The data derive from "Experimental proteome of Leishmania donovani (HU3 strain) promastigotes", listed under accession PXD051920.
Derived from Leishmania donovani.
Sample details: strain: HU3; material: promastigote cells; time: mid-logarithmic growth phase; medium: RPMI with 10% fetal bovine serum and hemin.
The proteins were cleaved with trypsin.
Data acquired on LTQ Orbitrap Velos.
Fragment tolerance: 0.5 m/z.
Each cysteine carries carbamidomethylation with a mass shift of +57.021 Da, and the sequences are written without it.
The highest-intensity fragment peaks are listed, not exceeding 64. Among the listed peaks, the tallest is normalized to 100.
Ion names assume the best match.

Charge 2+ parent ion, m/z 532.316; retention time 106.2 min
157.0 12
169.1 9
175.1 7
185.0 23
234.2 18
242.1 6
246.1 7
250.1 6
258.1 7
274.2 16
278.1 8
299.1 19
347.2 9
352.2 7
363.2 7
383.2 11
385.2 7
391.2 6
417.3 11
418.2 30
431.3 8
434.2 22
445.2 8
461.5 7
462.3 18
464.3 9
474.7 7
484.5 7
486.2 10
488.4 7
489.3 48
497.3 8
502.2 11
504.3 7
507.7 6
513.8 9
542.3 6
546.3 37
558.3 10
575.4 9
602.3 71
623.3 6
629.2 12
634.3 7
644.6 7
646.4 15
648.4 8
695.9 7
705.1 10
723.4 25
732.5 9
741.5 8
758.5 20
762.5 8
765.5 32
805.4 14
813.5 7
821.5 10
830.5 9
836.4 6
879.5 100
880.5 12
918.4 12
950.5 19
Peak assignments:
y2 +SK 234.2
y3 +I 347.2
y4 +A 418.2
y5 +A 489.3
y6 +I 602.3
y7 +Y 765.5
y7(2+) 383.2
y8 +N 879.5
y9 +A 950.5
b2 +IA 185.0
b3 +N 299.1
b4 +Y 462.3
b5 +I 575.4
b6 +A 646.4
b8 +AI 830.5
y8-H2O(2+) 431.3
b4-NH3 445.2
b5-NH3 558.3
b6-NH3 629.2
b8-NH3 813.5
a4 434.2
y8 isotope 880.5
Top candidate: IANYIAAISK (0.99)
Modifications: none
Formula: C49H82N12O14
Monoisotopic mass: 1062.6073 Da
Explained intensity: 56%
Bond coverage: 8 of 9
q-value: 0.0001
Neutral mass: 1062.617 Da
Residues the ladder does not order: S9-K10